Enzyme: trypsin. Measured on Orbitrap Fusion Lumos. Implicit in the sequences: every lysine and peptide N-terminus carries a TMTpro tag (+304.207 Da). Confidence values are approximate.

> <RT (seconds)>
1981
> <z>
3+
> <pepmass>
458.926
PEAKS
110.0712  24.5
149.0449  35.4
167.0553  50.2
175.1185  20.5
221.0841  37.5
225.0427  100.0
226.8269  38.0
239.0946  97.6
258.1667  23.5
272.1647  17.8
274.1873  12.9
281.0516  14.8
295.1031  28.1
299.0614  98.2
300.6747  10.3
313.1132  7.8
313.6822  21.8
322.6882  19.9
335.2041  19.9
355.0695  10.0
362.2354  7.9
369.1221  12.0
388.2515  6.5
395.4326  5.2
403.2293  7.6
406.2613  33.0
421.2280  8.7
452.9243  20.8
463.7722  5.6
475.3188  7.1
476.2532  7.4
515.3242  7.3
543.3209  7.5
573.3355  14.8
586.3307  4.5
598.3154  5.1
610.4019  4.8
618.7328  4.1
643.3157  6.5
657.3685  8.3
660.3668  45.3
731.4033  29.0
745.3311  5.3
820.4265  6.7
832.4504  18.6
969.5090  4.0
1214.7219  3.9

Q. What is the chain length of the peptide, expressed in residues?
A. 10 amino acid residues.

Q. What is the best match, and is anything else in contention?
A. THTASGLVER
Reliability: high

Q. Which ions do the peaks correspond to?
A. 175.12 [y_1], 403.23 [y_3], 573.34 [y_5], 660.37 [y_6], 731.40 [y_7], 832.45 [y_8], 969.51 [y_9], 406.26 [b_1], 543.32 [b_2], 272.16 [b_2++], 322.69 [b_3++], 476.25 [y_9-H2O++], 313.68 [b_3-H2O++], 421.23 [b_6-H2O++], 515.32 [a_2], 452.92 [p-H2O+++], 110.07 [imm H]

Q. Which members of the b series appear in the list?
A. b1, b2 and b3.

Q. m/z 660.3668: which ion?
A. The peak at m/z 660.3668 is assigned to y_6, which represents the last 6 residues (SGLVER), charge 1+.